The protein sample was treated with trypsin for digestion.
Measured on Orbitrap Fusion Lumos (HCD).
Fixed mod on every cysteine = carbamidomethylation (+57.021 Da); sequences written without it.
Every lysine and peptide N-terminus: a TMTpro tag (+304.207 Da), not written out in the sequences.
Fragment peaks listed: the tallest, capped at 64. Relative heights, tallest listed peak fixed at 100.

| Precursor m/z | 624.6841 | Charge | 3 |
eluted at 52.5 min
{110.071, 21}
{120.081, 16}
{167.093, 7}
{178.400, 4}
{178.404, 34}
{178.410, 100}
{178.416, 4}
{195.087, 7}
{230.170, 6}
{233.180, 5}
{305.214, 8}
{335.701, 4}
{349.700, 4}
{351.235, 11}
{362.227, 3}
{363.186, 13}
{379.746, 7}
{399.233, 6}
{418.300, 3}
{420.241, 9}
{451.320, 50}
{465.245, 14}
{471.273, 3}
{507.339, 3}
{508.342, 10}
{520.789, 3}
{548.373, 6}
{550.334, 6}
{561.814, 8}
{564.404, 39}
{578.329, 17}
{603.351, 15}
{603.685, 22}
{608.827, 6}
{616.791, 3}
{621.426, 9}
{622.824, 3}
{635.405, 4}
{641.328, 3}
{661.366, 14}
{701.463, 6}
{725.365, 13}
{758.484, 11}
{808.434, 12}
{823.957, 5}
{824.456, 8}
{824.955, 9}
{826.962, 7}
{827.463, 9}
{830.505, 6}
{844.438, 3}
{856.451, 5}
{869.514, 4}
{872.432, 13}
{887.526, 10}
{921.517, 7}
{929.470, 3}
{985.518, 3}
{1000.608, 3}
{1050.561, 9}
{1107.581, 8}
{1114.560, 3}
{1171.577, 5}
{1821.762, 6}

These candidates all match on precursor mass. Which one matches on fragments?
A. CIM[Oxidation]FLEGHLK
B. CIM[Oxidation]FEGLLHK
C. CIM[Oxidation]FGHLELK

Option A. Matched b and y ions per candidate: 15 for A, 9 for B and 8 for C.

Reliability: 99%
Peak annotations: 451.32: y1 | 564.40: y2 | 603.69: prec-CH4SO+++ iso1 | 110.07: imm(H) | 578.33: b2 | 120.08: imm(F) | 603.35: prec-CH4SO+++ | 465.25: b1 | 661.37: b3-CH4SO | 872.43: b4 | 725.37: b3 | 808.43: b4-CH4SO | 758.48: y4 | 351.24: y3++ | 887.53: y5 | 1050.56: b6-CH4SO | 1107.58: b7-CH4SO | 305.21: intact tag | 921.52: b5-CH4SO | 379.75: y4++ | 701.46: y3 | 550.33: a2 | 1171.58: b7 | 869.51: y5-H2O | 1114.56: b6 | 1000.61: y6 | 844.44: a4 | 985.52: b5